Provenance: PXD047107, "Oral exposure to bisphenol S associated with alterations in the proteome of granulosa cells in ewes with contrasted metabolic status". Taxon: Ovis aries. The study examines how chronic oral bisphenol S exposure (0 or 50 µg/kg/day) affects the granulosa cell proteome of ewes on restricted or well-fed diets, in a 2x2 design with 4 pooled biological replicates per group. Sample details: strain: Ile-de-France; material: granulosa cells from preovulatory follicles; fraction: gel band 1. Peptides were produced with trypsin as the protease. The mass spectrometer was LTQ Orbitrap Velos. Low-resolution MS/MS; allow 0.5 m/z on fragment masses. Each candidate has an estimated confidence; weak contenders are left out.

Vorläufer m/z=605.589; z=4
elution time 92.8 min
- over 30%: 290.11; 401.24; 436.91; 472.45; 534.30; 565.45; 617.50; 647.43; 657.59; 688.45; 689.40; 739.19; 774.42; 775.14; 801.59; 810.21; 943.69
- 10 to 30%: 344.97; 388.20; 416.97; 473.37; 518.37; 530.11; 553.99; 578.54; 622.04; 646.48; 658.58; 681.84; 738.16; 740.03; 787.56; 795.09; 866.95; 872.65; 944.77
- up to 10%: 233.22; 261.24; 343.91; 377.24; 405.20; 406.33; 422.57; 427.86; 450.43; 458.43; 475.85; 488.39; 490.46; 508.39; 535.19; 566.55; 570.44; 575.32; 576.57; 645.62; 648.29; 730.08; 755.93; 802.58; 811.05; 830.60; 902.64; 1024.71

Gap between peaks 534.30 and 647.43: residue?
Delta = 113.13; match: leucine or isoleucine (L/I) (residue mass 113.08).

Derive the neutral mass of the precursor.
It comes to 2418.327 Da, via (m/z − 1.00728) × 4.

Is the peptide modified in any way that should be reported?
No, there is none to report.

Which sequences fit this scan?
RPYTVAIAAYALALLGKLEDDR (confidence 99%)

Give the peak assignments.
739.19 is y13^2+, 688.45 is b6, 774.42 is y14^2+, 810.21 is y15^2+, 657.59 is y12^2+, 436.91 is b8^2+, 801.59 is b7, 290.11 is y2, 647.43 is y5, 472.45 is b9^2+, 565.45 is y10^2+, 943.69 is b9 or b18^2+, 401.24 is b7^2+, 617.50 is b5, 689.40 is b6 13C, 534.30 is y4, 416.97 is y7^2+, 738.16 is b14^2+, 622.04 is y11^2+, 681.84 is b13^2+, 553.99 is b10^2+, 872.65 is b8, 530.11 is y9^2+, 866.95 is y16^2+, 344.97 is b6^2+, 518.37 is b4, 388.20 is y3-NH3 or y6^2+, 648.29 is y5 13C, 802.58 is b7 13C, 405.20 is y3, 535.19 is y4 13C

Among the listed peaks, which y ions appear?
y2, y3, y4, y5, y7, y9, y10, y11, y12, y13, y14, y15 and y16.

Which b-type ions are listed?
b4, b5, b6, b7, b8, b9, b10, b13 and b14.

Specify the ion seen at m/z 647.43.
Ion: y5. m/z: 647.43. Corresponds to the last 5 residues (LEDDR), charge 1+.

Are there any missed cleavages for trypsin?
The sequence shows 1: after K17.